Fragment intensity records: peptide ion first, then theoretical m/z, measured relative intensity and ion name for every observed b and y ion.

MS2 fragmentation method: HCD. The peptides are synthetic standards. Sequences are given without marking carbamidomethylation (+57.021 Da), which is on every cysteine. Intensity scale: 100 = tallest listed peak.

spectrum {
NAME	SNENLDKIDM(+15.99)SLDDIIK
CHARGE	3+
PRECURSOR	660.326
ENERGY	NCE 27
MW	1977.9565
      M/Z Rel. Int. Annotation
=============================
  147.113        26        y1
  202.082        89        b2
  260.197        17        y2
  331.125        24        b3
  358.713         3    y6(2+)
  373.281        11        y3
  402.229         3    y7(2+)
  445.168        10        b4
  475.747         9    y8(2+)
  488.308        15        y4
  515.246         4    b9(2+)
  533.260         9    y9(2+)
  558.252        10        b5
  588.764         2   b10(2+)
  589.802         3   y10(2+)
  603.335        36        y5
  653.850        20   y11(2+)
  673.279         4        b6
  711.363        84   y12(2+)
  716.419        23        y6
  746.335         2   b13(2+)
  767.905        69   y13(2+)
  801.374         5        b7
  803.451        46        y7
  824.927       100   y14(2+)
  889.448        96   y15(2+)
  914.458         7        b8
  916.933         1   b16(2+)
  946.469         3   y16(2+)
  950.486        14        y8
 1029.485         4        b9
 1065.513        23        y9
 1176.520         1       b10
 1178.597         9       y10
 1306.692         2       y11
 1421.719         1       y12
}

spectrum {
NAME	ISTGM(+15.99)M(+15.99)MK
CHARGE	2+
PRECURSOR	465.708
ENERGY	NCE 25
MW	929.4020
      M/Z Rel. Int. Annotation
=============================
  147.113        18        y1
  201.123        42        b2
  365.650        21    y6(2+)
  409.166        10    y7(2+)
  425.189         3        y3
  629.246        31        y5
  730.293        83        y6
  817.325       100        y7
}

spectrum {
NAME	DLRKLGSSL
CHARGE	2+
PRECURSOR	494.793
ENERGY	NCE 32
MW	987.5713
      M/Z Rel. Int. Annotation
=============================
  132.102        17        y1
  219.134        36        y2
  229.118         4        b2
  306.166         2        y3
  313.703         1    b5(2+)
  342.214         4    b6(2+)
  363.187         1        y4
  380.737        21    y7(2+)
  385.219         9        b3
  385.730         9    b7(2+)
  429.246        15    b8(2+)
  437.279       100    y8(2+)
  476.271         2        y5
  513.314        11        b4
  604.366         5        y6
  626.398        14        b5
  683.420        18        b6
  760.468         7        y7
  770.452        14        b7
  857.484         8        b8
}

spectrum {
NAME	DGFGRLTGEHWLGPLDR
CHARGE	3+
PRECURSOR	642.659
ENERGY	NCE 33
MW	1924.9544
      M/Z Rel. Int. Annotation
=============================
  173.056         1        b2
  175.119        31        y1
  250.645         1    y4(2+)
  290.146         2        y2
  320.124         1        b3
  403.230         1        y3
  467.225         1    b9(2+)
  497.267         9    y8(2+)
  500.283        20        y4
  533.247         2        b5
  535.754        68   b10(2+)
  557.304       100        y5
  590.299         1   y10(2+)
  628.794        26   b11(2+)
  640.823         1   y11(2+)
  646.331         2        b6
  670.388        94        y6
  685.336         9   b12(2+)
  697.365         1   y12(2+)
  713.847         5   b13(2+)
  747.378         3        b7
  762.373         1   b14(2+)
  803.926         2   y14(2+)
  804.400         7        b8
  818.915         1   b15(2+)
  856.468        44        y7
  876.429         2   b16(2+)
  877.460         2   y15(2+)
  933.442        60        b9
  993.526         2        y8
 1070.501        30       b10
 1256.581         1       b11
 1369.665         1       b12
}

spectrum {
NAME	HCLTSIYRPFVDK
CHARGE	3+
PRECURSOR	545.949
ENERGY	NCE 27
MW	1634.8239
      M/Z Rel. Int. Annotation
=============================
  147.113        34        y1
  262.140        26        y2
  298.097        36        b2
  361.208         3        y3
  411.181         7        b3
  462.751         3    y7(2+)
  512.229         3        b4
  516.258        10    b8(2+)
  519.293         3    y8(2+)
  562.809         5    y9(2+)
  564.785         2    b9(2+)
  599.261         8        b5
  605.329        13        y5
  613.332        14   y10(2+)
  638.319        30   b10(2+)
  669.874        53   y11(2+)
  687.853        41   b11(2+)
  712.345         4        b6
  745.366        94   b12(2+)
  749.890       100   y12(2+)
  761.430         2        y6
  924.494        10        y7
 1031.509         2        b8
 1037.578         1        y8
 1124.610         4        y9
 1225.658         6       y10
}

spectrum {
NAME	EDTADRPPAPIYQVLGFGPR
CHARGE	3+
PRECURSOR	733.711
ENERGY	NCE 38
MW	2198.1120
      M/Z Rel. Int. Annotation
=============================
  175.119        89        y1
  245.077        14        b2
  267.145         7    y5(2+)
  272.172        14        y2
  329.193        20        y3
  476.262        18        y4
  525.746         6   b10(2+)
  533.283       100        y5
  646.367        95        y6
  688.290        15        b6
  745.436        71        y7
  834.473         9   y15(2+)
  873.494        56        y8
  927.505        12   y17(2+)
  953.432        58        b9
  978.029        14   y18(2+)
 1036.557        48        y9
 1163.569        26       b11
 1246.694        14       y11
 1326.632        10       b12
}

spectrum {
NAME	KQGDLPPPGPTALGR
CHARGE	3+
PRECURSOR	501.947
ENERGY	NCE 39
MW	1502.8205
      M/Z Rel. Int. Annotation
=============================
  175.119        11        y1
  232.140         3        y2
  257.161         4        b2
  307.685         5    y6(2+)
  314.182         3        b3
  320.177         7    b6(2+)
  345.224         4        y3
  368.703         1    b7(2+)
  384.722         5    y8(2+)
  416.262        10        y4
  429.209        11        b4
  433.248        10    y9(2+)
  481.775         1   y10(2+)
  517.309        11        y5
  538.317         1   y11(2+)
  542.293       100        b5
  614.362        19        y6
  624.341         1   y13(2+)
  639.346         6        b6
  671.383        29        y7
  768.436        68        y8
  865.489        15        y9
  890.473         1        b9
}

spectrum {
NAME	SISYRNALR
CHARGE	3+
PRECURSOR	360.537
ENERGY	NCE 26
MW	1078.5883
      M/Z Rel. Int. Annotation
=============================
  175.119         5        y1
  201.123         3        b2
  288.155         1        b3
  288.203         1        y2
  315.196         1    y5(2+)
  359.240         1        y3
  361.185         1    b6(2+)
  396.727         3    y6(2+)
  440.243       100    y7(2+)
  473.283         3        y4
  496.785         5    y8(2+)
  607.320         1        b5
}

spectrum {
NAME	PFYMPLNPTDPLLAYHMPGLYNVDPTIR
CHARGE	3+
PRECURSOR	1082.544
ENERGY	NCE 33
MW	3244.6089
      M/Z Rel. Int. Annotation
=============================
  175.119         8        y1
  245.128        66        b2
  408.192        92        b3
  486.303       100        y4
  539.232        12        b4
  622.835         3   y11(2+)
  636.285         4        b5
  749.369         5        b6
  756.885         2   y13(2+)
  814.442         3        y7
  863.412         6        b7
  930.477         2   y16(2+)
  977.505         5        y8
 1035.546        23   y18(2+)
 1147.611         4       y10
 1176.539         3       b10
 1192.109        14   y21(2+)
 1244.663        58       y11
 1249.131         3   y22(2+)
 1354.199        14   y24(2+)
 1375.704        13       y12
 1512.763        11       y13
 1675.826         7       y14
 1746.863         5       y15
 1859.947         3       y16
}

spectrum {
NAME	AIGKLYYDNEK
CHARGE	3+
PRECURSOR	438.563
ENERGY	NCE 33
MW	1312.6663
      M/Z Rel. Int. Annotation
=============================
  147.113        41        y1
  185.128        30        b2
  242.150         3        b3
  276.155        10        y2
  370.245         2        b4
  390.198        41        y3
  405.231         4    b7(2+)
  483.329         3        b5
  505.225        42        y4
  519.766         3    b9(2+)
  536.769        19    y8(2+)
  565.280        74    y9(2+)
  621.822        14   y10(2+)
  668.289        67        y5
  831.352       100        y6
  944.436        88        y7
}

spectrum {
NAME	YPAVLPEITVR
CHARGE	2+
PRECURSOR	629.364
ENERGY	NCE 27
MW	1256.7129
      M/Z Rel. Int. Annotation
=============================
  175.119         2        y1
  261.123        20        b2
  274.187         1        y2
  332.160        24        b3
  357.711         4    y6(2+)
  375.235         1        y3
  414.253         3    y7(2+)
  431.229        28        b4
  488.319         3        y4
  499.306         1    y9(2+)
  544.313        24        b5
  547.832        58   y10(2+)
  617.362         2        y5
  641.366         1        b6
  714.414       100        y6
  770.408         1        b7
  827.499        50        y7
  883.492         1        b8
  926.567        19        y8
  984.540         1        b9
  997.604        29        y9
 1083.609         1       b10
 1094.657         3       y10
}

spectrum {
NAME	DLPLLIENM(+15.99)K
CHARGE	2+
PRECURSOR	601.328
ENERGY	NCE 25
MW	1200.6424
      M/Z Rel. Int. Annotation
=============================
  147.113         1        y1
  229.118         5        b2
  294.148         1        y2
  326.171         4        b3
  382.205         1    y6(2+)
  408.191         3        y3
  438.747         1    y7(2+)
  439.255         5        b4
  487.273       100    y8(2+)
  537.234         7        y4
  543.815         1    y9(2+)
  552.339         4        b5
  650.318        13        y5
  665.423         1        b6
  763.402        13        y6
  794.466         1        b7
  876.486         4        y7
  973.539        12        y8
 1055.544         1        b9
}

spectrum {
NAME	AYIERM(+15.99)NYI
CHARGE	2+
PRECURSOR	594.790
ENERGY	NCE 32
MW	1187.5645
      M/Z Rel. Int. Annotation
=============================
  132.102        24        y1
  235.108       100        b2
  295.165        23        y2
  348.192        10        b3
  390.689         3    b6(2+)
  447.711         8    b7(2+)
  529.242         7    b8(2+)
  633.336        17        b5
  712.345        23        y5
  780.371        16        b6
  841.387        70        y6
  894.414        89        b7
  954.471        94        y7
 1057.477        20        b8
}

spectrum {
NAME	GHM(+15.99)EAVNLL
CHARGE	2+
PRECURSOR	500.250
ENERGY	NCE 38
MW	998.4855
      M/Z Rel. Int. Annotation
=============================
  132.102        33        y1
  195.088        38        b2
  236.086         2    b4(2+)
  245.186        23        y2
  271.605        12    b5(2+)
  321.139         2    b6(2+)
  342.123        32        b3
  471.166        48        b4
  542.203       100        b5
  641.271        50        b6
  755.314        36        b7
  805.412         1        y7
  868.398         2        b8
}